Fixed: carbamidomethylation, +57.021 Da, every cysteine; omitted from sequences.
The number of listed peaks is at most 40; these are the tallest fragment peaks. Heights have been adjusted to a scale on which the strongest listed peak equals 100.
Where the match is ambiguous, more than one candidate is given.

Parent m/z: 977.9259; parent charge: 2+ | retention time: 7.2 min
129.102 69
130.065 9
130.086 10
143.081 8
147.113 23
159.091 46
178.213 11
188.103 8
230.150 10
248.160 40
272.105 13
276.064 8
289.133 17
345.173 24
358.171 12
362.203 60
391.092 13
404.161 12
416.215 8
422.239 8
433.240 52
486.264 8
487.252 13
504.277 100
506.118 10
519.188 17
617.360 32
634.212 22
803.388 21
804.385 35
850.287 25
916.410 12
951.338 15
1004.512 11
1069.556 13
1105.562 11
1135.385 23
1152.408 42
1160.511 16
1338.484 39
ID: KCDDDSETSNWIAANTK
Certainty: 99%
Calculated mass: 1953.8374 Da | Precursor mass error: -0.1 ppm | Explained intensity: 86% | Cleavages seen: 13 of 16 | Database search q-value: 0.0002 | Observed mass: 1953.837 Da | Residues the ladder does not order: K1-C2, S6-E7, S9-N10
Ions assigned: 129.10 = y1-H2O | 130.09 = y1-NH3 | 143.08 = AA internal | 147.11 = y1 | 159.09 = imm W | 230.15 = y2-H2O | 248.16 = y2 | 272.11 = b2-NH3 | 276.06 = CD internal | 289.13 = b2 | 345.17 = y3-NH3 | 358.17 = AANT internal | 362.20 = y3 | 391.09 = CDD internal | 404.16 = b3 | 416.22 = y4-NH3 | 433.24 = y4 | 486.26 = y5-H2O | 487.25 = y5-NH3 | 504.28 = y5 | 506.12 = CDDD internal | 519.19 = b4 | 617.36 = y6 | 634.21 = b5 | 850.29 = b7 | 951.34 = b8 | 1004.51 = y9 | 1105.56 = y10 | 1135.39 = b10-NH3 | 1152.41 = b10 | 1338.48 = b11

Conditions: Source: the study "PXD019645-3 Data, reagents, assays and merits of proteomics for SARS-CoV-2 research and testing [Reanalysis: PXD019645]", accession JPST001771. The sample: material: cells. Proteins were digested with trypsin. The experiment used Orbitrap Fusion Lumos as its mass spectrometer.